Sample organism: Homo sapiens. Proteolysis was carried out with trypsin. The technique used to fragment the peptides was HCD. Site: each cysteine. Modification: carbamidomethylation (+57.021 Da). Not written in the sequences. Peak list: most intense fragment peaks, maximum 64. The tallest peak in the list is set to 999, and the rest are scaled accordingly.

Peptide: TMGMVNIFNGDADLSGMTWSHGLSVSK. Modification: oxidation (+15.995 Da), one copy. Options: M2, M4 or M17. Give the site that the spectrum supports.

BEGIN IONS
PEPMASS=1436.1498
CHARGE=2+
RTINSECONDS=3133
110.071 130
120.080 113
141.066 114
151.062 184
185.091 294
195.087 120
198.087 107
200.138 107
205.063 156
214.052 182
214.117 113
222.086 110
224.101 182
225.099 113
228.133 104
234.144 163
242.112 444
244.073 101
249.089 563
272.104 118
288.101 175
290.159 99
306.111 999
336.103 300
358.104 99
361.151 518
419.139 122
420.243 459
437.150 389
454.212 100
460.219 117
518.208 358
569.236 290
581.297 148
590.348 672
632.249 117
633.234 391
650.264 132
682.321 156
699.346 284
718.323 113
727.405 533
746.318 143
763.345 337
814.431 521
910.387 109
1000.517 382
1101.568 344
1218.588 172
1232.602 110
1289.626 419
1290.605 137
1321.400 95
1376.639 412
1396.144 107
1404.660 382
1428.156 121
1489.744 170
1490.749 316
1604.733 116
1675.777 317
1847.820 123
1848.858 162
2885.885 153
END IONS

Assigned site M2: TM[+15.9949]GMVNIFNGDADLSGMTWSHGLSVSK. The site that agrees with b2 at 249.089 and b3 at 306.111 is M2 and not M4. The assignment to M2 agrees with b2 at 249.089, b3 at 306.111 and y12 at 1289.626, while the assignment to M17 does not.

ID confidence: firm
Fragment assignments: 110.071 imm(H), 120.080 imm(F), 185.091 b2-CH4SO, 195.087 internal HG, 200.138 internal NI-CO, 205.063 internal M[+15.9949]G, 214.117 internal VN, 225.099 internal SH, 228.133 internal NI, 234.144 y2, 242.112 b3-CH4SO, 249.089 b2, 288.101 b3-H2O, 306.111 b3, 336.103 internal M[+15.9949]GM, 419.139 b4-H2O, 420.243 y4, 437.150 b4, 518.208 b5-H2O, 590.348 y6, 632.249 b6-H2O, 633.234 b6-NH3, 650.264 b6, 699.346 b7-CH4SO, 727.405 y7, 746.318 b7-NH3, 763.345 b7, 814.431 y8, 1000.517 y9, 1101.568 y10, 1232.602 y11, 1289.626 y12, 1489.744 y14